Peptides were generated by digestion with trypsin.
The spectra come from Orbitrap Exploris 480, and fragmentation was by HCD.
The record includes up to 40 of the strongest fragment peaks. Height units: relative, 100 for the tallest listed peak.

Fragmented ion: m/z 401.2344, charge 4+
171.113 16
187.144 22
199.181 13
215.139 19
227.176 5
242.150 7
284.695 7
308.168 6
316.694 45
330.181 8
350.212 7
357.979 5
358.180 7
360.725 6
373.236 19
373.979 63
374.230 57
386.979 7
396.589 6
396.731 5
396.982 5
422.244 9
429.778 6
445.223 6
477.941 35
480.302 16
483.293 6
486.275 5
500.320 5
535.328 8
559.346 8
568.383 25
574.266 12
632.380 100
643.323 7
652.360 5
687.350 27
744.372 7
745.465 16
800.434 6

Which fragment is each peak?
b2 (171.113); int. TI-28 (187.144); int. II-28 (199.181); int. TI (215.139); int. II (227.176); b5^2+ (242.150); y5-64^2+ (284.695); y5^2+ (316.694); int. PLM[Oxidation] (358.180); y6^2+ (373.236); y13^4+ (386.979); precursor-18^4+ (396.731); precursor-17^4+ (396.982); y3 (422.244); y7^2+ (429.778); y12^3+ (477.941); y8^2+ (480.302); b5 (483.293); int. PLM[Oxidation]K (486.275); y4 (535.328); y5-64 (568.383); y5 (632.380); b6 (643.323); y11^2+ (652.360); b7 (744.372); y6 (745.465)

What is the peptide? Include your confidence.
{"GLKPSC[Carbamidomethyl]TIIPLM[Oxidation]KK": 0.99}